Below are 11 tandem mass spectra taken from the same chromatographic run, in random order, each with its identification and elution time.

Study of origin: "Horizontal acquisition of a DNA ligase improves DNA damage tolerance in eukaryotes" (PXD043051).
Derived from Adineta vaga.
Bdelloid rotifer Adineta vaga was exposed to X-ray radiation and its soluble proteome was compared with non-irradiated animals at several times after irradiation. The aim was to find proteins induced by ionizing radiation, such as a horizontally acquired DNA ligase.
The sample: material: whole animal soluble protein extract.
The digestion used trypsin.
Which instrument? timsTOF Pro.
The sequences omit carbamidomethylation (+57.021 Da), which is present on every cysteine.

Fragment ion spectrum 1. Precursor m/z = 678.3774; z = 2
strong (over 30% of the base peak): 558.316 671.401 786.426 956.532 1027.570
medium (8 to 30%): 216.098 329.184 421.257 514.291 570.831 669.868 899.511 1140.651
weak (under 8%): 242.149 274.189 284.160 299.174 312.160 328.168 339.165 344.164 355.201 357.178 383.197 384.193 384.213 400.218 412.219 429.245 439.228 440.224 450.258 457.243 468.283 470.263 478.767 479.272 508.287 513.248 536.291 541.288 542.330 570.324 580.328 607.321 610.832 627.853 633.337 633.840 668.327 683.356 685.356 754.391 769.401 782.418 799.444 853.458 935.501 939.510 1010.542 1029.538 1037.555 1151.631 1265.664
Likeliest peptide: TNIAGLDIHFVR (confidence 99%)
Peak annotations: y2 at 274.189, y3 at 421.257, y4 at 558.316, y5 at 671.401, y6 at 786.426, y7 at 899.511, y7++ at 450.258, y8 at 956.532, y8++ at 478.767, y9 at 1027.570, y9++ at 514.291, y10 at 1140.651, y10++ at 570.831, y11++ at 627.853, b2 at 216.098, b3 at 329.184, b4 at 400.218, b5 at 457.243, b6 at 570.324, b7 at 685.356, b9 at 935.501, y4-NH3 at 541.288, y6-NH3 at 769.401, y8-NH3 at 939.510, y8-NH3++ at 470.263, y9-NH3 at 1010.542, b3-NH3 at 312.160, b4-NH3 at 383.197, b5-H2O at 439.228, b7-NH3 at 668.327, a5 at 429.245, a6 at 542.330, precursor-NH3++ at 669.868, int IAG at 242.149, int NIA at 299.174, int AGLD at 357.178, int DIHF at 513.248
RT: 59.8 min

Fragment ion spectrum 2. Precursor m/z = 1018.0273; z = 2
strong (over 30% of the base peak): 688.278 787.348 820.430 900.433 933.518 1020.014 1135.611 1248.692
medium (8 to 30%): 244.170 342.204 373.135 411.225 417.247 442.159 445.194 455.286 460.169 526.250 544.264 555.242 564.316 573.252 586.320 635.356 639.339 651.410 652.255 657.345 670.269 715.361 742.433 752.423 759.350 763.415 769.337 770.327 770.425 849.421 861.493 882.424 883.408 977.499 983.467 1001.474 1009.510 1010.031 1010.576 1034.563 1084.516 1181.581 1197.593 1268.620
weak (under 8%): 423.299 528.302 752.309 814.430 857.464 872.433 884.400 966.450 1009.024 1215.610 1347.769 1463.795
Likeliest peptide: ENESLDVITTIGQAFELR (confidence 99%)
Peak annotations: y3 at 417.247, y4 at 564.316, y5 at 635.356, y6 at 763.415, y7 at 820.430, y8 at 933.518, y9 at 1034.563, y10 at 1135.611, y11 at 1248.692, y12 at 1347.769, b3 at 373.135, b4 at 460.169, b5 at 573.252, b6 at 688.278, b7 at 787.348, b8 at 900.433, b9 at 1001.474, b11 at 1215.610, b4-H2O at 442.159, b5-H2O at 555.242, b6-H2O at 670.269, b7-H2O at 769.337, b7-NH3 at 770.327, b8-H2O at 882.424, b8-NH3 at 883.408, b9-H2O at 983.467, b10-H2O at 1084.516, b11-H2O at 1197.593, a7 at 759.350, a8 at 872.433, precursor-H2O++ at 1009.024, precursor-NH3++ at 1009.510, int ESLD at 445.194
RT: 96.1 min

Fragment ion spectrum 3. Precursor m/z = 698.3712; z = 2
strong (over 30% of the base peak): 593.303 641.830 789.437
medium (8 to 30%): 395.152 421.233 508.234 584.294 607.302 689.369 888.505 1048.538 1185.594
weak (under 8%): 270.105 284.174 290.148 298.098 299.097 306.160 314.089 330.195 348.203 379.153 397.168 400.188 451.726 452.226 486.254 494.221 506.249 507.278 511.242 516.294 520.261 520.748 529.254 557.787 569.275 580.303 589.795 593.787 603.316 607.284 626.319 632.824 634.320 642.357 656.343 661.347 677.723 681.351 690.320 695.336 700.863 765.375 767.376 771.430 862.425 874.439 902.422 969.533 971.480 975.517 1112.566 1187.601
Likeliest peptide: IPHCVPISAHHK (confidence 99%)
Peak annotations: y2 at 284.174, y3 at 421.233, y7 at 789.437, y8 at 888.505, y9 at 1048.538, y10 at 1185.594, y10++ at 593.303, y11++ at 641.830, b3 at 348.203, b4 at 508.234, b5 at 607.302, b9 at 975.517, b10 at 1112.566, y7-H2O at 771.430, y10-H2O++ at 584.294, y11-H2O++ at 632.824, b3-H2O at 330.195, precursor-H2O++ at 689.369, int HC at 298.098, int PHC at 395.152, int HCV at 397.168, int PHCV at 494.221
RT: 9.6 min

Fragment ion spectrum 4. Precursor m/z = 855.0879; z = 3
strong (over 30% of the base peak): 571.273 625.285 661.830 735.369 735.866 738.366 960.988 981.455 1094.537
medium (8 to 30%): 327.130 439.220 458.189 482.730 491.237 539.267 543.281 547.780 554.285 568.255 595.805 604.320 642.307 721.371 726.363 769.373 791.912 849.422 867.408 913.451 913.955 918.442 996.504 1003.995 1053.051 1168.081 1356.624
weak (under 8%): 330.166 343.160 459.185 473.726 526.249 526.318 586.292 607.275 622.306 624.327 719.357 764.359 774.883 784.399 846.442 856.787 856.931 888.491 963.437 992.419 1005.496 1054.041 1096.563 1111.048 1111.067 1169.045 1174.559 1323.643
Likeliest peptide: KVPDNPNSELIDFLNELGEYEK (confidence 99%)
Peak annotations: y3 at 439.220, y4 at 568.255, y5 at 625.285, y6 at 738.366, y7 at 867.408, y11 at 1356.624, y17++ at 1005.496, b5 at 554.285, b9 at 981.455, b9++ at 491.237, b10 at 1094.537, b10++ at 547.780, b11++ at 604.320, b12++ at 661.830, b13++ at 735.369, b14++ at 791.912, b16++ at 913.451, y5-H2O at 607.275, b9-H2O at 963.437, b9-NH3++ at 482.730, b10-NH3++ at 539.267, b11-NH3++ at 595.805, b13-H2O++ at 726.363, b17-H2O++ at 960.988, b19-H2O++ at 1054.041, precursor-NH3+++ at 849.422, int PDN at 327.130, int SEL at 330.166, b13++ isotope at 735.866, b16++ isotope at 913.955
RT: 93.8 min

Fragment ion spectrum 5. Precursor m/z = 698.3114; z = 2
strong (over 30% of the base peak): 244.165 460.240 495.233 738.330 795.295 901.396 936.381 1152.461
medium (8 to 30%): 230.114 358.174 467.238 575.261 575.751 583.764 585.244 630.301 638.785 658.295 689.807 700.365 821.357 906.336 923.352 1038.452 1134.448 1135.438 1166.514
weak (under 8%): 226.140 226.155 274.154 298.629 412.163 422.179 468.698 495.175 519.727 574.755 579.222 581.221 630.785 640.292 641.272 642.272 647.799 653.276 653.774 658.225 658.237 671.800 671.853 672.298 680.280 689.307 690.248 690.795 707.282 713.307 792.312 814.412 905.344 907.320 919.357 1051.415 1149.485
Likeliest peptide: TQQHYYDTDPK (confidence 99%)
Peak annotations: y2 at 244.165, y4 at 460.240, y5 at 575.261, y6 at 738.330, y7 at 901.396, y8 at 1038.452, y8++ at 519.727, y9 at 1166.514, y9++ at 583.764, y10++ at 647.799, b2 at 230.114, b3 at 358.174, b4 at 495.233, b5 at 658.295, b6 at 821.357, b7 at 936.381, b7++ at 468.698, b9 at 1152.461, y2-H2O at 226.155, y9-NH3 at 1149.485, y9-H2O++ at 574.755, y10-H2O++ at 638.785, b5-H2O at 640.292, b5-NH3 at 641.272, b7-NH3 at 919.357, b9-H2O at 1134.448, b9-NH3 at 1135.438, a4 at 467.238, a5 at 630.301, precursor-H2O++ at 689.307, precursor-NH3++ at 689.807, int YDTD at 495.175, int HYYD at 579.222
RT: 8.9 min

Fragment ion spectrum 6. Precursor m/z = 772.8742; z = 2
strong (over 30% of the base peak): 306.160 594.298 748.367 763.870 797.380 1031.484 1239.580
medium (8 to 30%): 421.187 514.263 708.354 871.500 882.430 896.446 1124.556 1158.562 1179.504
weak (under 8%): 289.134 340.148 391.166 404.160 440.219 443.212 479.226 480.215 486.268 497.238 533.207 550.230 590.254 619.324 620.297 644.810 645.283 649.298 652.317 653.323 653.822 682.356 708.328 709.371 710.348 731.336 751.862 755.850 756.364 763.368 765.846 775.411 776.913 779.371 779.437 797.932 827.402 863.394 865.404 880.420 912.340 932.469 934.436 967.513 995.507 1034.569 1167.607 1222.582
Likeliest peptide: ELDRPADVVEDMR (confidence 99%)
Peak annotations: y2 at 306.160, y3 at 421.187, y4 at 550.230, y5 at 649.298, y6 at 748.367, y7 at 863.394, y8 at 934.436, y9 at 1031.484, y10++ at 594.298, y12++ at 708.354, b4 at 514.263, b6 at 682.356, b7 at 797.380, b8 at 896.446, b10 at 1124.556, b11 at 1239.580, b11++ at 620.297, y2-NH3 at 289.134, y3-NH3 at 404.160, y4-NH3 at 533.207, y6-NH3 at 731.336, b3-H2O at 340.148, b4-NH3 at 497.238, b7-H2O at 779.371, b8-NH3++ at 440.219, a4 at 486.268, precursor-H2O++ at 763.870, int DVVE at 443.212
RT: 45.3 min

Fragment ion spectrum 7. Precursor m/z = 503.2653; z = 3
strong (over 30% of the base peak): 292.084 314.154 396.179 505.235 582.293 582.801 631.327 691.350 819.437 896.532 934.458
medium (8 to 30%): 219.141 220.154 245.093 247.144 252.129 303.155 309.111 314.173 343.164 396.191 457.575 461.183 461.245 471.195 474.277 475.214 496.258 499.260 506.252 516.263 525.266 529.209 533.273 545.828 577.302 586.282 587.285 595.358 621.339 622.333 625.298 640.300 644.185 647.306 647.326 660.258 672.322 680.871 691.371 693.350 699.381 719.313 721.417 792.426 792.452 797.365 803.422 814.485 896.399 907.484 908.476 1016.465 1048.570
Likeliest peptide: FVVDLDKNIDMAK (confidence 99%)
Peak annotations: y5 at 577.302, y6 at 691.350, y7 at 819.437, y8 at 934.458, y11++ at 631.327, y12++ at 680.871, b2 at 247.144, b4 at 461.245, y11-H2O++ at 622.333, int VVD at 314.173, int NID at 343.164
RT: 56.2 min

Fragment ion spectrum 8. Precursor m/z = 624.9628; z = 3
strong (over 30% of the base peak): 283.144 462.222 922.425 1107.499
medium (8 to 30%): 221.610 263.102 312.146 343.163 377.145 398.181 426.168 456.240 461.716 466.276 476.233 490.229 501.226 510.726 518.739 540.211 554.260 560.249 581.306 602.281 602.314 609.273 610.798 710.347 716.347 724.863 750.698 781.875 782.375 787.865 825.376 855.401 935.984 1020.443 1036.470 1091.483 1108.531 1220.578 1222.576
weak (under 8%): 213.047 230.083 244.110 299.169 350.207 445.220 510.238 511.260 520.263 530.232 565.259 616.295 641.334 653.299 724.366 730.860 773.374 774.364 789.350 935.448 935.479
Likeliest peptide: YFDNIIANPDEDKYR (confidence 99%)
Peak annotations: y3 at 466.276, y4 at 581.306, y5 at 710.347, y6 at 825.376, y7 at 922.425, y7++ at 461.716, y8 at 1036.470, y8++ at 518.739, y9 at 1107.499, y9++ at 554.260, y10 at 1220.578, y10++ at 610.798, y12++ at 724.366, y13++ at 781.875, y14++ at 855.401, b3 at 426.168, b4 at 540.211, b5 at 653.299, y10-NH3++ at 602.281, y13-NH3++ at 773.374, a2 at 283.144, int FD at 263.102, int DNI at 343.163, int FDN at 377.145, int FDNI at 490.229, y12++ isotope at 724.863
RT: 52.0 min

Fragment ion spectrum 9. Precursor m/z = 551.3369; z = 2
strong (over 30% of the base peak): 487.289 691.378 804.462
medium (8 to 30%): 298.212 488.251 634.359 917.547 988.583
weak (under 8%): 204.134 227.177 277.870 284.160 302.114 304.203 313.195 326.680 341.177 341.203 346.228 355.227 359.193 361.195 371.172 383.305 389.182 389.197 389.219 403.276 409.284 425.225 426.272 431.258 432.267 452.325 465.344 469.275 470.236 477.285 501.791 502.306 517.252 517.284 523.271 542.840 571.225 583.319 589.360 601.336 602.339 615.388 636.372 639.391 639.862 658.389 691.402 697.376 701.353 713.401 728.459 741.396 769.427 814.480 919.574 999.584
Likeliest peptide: IALIGFPSVGK (confidence 99%)
Peak annotations: y2 at 204.134, y5 at 487.289, y6 at 634.359, y7 at 691.378, y8 at 804.462, y9 at 917.547, y10 at 988.583, b3 at 298.212, b6 at 615.388, y5-H2O at 469.275, int LI at 227.177, int PSV at 284.160, int GFPS at 389.182
RT: 68.6 min

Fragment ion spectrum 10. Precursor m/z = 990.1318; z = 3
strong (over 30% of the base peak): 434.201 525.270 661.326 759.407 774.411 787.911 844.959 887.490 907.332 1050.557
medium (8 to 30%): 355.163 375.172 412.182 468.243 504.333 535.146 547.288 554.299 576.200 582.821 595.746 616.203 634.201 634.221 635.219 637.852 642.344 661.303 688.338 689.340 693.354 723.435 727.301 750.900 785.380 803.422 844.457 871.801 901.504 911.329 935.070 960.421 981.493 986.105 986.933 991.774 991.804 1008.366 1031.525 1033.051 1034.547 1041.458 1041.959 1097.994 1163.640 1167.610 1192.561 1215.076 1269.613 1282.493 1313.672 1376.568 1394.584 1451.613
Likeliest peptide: DDSGCVCITCLIGPEQIYLINIGDSR (confidence 99%)
Peak annotations: y4 at 434.201, y5 at 547.288, y6 at 661.326, y7 at 774.411, y8 at 887.490, y9 at 1050.557, y10 at 1163.640, y13++ at 759.407, y14++ at 787.911, y15++ at 844.457, y18++ at 1031.525, b5 at 535.146, b6 at 634.221, b8 at 907.332, b9 at 1008.366, b12 at 1394.584, b13 at 1451.613, y11-NH3++ at 637.852, y13-NH3++ at 750.900, b6-H2O at 616.203, b12-H2O at 1376.568, int PEQ at 355.163, int CIT at 375.172, int GPEQ at 412.182, int PEQI at 468.243
RT: 97.2 min

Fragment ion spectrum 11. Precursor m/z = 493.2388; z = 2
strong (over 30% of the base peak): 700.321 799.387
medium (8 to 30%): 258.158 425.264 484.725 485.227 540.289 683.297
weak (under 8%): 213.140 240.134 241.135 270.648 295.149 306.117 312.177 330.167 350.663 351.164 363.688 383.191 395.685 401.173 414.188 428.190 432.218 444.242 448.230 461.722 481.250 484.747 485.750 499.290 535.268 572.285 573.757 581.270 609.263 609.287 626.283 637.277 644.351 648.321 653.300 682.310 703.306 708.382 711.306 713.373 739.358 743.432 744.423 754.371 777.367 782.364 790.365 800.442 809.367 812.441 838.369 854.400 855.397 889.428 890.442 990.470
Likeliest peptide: WVCDIHR (confidence 98%)
Peak annotations: y2 at 312.177, y3 at 425.264, y4 at 540.289, y4++ at 270.648, y5 at 700.321, y5++ at 350.663, y6 at 799.387, y2-NH3 at 295.149, y5-H2O at 682.310, y5-NH3 at 683.297, y6-NH3 at 782.364, a2 at 258.158, precursor-NH3++ at 484.725, precursor-NH3++ isotope at 485.227
RT: 19.1 min